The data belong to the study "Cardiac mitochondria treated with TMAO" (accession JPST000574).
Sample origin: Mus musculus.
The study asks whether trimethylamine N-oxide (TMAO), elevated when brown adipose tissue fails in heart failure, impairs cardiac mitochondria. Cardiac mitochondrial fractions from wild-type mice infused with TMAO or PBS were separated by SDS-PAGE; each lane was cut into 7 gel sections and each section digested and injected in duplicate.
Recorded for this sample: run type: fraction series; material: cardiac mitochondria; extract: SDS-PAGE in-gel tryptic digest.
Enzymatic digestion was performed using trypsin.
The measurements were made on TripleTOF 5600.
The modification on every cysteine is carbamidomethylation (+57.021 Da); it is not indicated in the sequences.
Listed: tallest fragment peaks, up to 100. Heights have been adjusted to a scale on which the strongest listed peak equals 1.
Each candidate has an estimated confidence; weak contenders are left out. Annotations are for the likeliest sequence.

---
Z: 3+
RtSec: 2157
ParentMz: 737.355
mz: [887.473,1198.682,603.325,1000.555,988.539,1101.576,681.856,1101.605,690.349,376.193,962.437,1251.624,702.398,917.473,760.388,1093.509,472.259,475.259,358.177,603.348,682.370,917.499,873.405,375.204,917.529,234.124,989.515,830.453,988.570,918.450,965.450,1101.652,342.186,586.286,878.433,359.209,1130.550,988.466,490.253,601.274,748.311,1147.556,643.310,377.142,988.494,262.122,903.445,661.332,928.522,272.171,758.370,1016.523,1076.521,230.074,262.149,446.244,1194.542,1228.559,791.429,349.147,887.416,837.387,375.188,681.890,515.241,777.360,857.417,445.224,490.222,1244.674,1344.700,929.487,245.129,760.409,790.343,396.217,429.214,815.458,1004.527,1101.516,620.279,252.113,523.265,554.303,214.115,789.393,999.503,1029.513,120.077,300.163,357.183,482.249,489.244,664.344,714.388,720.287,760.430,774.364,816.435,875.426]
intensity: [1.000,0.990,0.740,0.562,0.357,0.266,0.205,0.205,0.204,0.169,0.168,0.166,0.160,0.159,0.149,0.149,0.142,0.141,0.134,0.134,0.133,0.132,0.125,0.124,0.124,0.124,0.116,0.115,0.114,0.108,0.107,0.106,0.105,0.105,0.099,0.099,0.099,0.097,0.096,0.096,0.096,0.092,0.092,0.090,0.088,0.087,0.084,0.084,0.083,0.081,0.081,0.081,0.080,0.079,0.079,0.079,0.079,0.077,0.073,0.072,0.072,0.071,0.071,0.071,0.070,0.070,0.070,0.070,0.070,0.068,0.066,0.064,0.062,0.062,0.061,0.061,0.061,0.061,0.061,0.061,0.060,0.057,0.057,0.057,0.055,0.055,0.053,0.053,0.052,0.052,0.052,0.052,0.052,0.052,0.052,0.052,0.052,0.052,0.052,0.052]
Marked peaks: 230.074 [b3]; 245.129 [y2-NH3]; 262.149 [y2]; 358.177 [y3-H2O]; 376.193 [y3]; 377.142 [b4]; 475.259 [y4]; 490.222 [b5]; 586.286 [y5-NH3]; 603.325 [y5]; 690.349 [y6]; 790.343 [b8]; 837.387 [y7]; 917.473 [y17++]; 965.450 [y8]; 1016.523 [b10]; 1093.509 [y10]; 1130.550 [y11-CH4SO]; 1194.542 [y11]
Peptide: GGDFLEGNIITGAQM[Oxidation]SQVNSR
ID confidence: 99%
Alternatives: none found
Calculated mass: 2209.0433 Da
Explained intensity: 21%
Cleavages seen: 13 of 20
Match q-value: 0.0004
Observed mass: 2209.043 Da
Residues whose order the peaks leave open: G1-D3, E6-N8, G12-A13, S20-R21